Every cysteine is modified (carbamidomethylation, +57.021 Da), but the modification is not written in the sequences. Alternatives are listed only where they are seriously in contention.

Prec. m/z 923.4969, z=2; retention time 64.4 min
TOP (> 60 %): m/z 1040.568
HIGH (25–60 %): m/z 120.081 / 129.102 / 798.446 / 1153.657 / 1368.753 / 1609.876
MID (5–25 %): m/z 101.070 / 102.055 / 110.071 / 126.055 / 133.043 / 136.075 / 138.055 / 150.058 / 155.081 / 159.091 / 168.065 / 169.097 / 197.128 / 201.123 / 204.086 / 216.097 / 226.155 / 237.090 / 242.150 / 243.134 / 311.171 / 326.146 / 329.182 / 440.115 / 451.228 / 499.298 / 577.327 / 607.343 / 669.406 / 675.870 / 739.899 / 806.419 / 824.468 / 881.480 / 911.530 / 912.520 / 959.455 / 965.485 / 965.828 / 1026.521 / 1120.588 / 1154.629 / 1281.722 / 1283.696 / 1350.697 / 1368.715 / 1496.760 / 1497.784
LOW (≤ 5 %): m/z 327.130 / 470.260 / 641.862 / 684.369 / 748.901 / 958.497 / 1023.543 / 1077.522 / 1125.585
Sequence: RTLQGLEIELQSQLSM
Assignment confidence: 90%
Mods: none | Theoretical neutral mass: 1844.9666 Da | Precursor mass error: +6.8 ppm | Intensity explained: 56% | Backbone bonds with an ion: 11 of 15 | Neutral mass: 1844.979 Da | Cleavage: one end was not made by the enzyme | Residues whose order the peaks leave open: R1-Q4, G5-L6
Marked peaks: 101.07 -> immonium Q, 102.06 -> immonium E, 150.06 -> y1, 201.12 -> int(LS), 216.10 -> int(QS), 237.09 -> y2, 242.15 -> int(LQ), 243.13 -> int(LE), 311.17 -> int(LQS-H2O), 329.18 -> int(LQS), 499.30 -> b4, 577.33 -> b10++, 669.41 -> b6, 675.87 -> b12-H2O++, 739.90 -> b13-H2O++, 748.90 -> b13++, 798.45 -> b7, 806.42 -> y7, 911.53 -> b8, 1023.54 -> b9-NH3, 1040.57 -> b9, 1153.66 -> b10, 1281.72 -> b11, 1368.75 -> b12, 1609.88 -> b14

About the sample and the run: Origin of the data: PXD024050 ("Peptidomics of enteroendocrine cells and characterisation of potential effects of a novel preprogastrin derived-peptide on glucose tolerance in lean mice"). The analysed material came from Mus musculus. Digested with trypsin. Run on Q Exactive.